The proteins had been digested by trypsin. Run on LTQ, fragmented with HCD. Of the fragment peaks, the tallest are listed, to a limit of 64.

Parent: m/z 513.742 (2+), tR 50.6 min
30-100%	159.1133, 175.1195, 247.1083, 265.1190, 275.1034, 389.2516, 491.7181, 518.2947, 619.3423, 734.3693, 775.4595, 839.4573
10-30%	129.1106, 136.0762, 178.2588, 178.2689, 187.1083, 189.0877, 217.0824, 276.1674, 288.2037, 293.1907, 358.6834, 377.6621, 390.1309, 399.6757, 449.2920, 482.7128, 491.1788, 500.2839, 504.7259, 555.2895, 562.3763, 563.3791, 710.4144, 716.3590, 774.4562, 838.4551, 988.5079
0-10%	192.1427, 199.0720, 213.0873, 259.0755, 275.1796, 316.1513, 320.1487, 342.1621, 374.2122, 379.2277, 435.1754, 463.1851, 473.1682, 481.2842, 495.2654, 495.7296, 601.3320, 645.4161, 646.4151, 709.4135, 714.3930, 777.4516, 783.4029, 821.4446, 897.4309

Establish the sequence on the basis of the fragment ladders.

Neutral mass 1025.469 Da (precursor m/z 513.742, 2+).

From the C-terminus, the y series, with water plus one proton (19.018) as its origin:
y1 175.1195: +156.1017 = R
y2 288.2037: +113.0842 = L/I
y3 389.2516: +101.0479 = T
y4 518.2947: +129.0431 = E
y5 619.3423: +101.0476 = T
y6 734.3693: +115.0270 = D
y7 897.4309: +163.0616 = Y
Delta mass, final y ion to intact peptide (MH+): 129.05 = E

With a calculated mass of 1025.467 Da, EYDTETLR is the matched peptide. The ladders do not distinguish L from I.

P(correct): 0.99
Assignments: immonium Y (136.0762), y1 (175.1195), int DT-CO (189.0877), int DT-H2O (199.0720), int DT (217.0824), a2 (265.1190), b2-H2O (275.1034), y2 (288.2037), y6-H2O++ (358.6834), y3 (389.2516), b3-H2O (390.1309), b4-H2O (491.1788), y4-H2O (500.2839), y4 (518.2947), y5-H2O (601.3320), y5 (619.3423), y6-H2O (716.3590), y6 (734.3693), y7 (897.4309)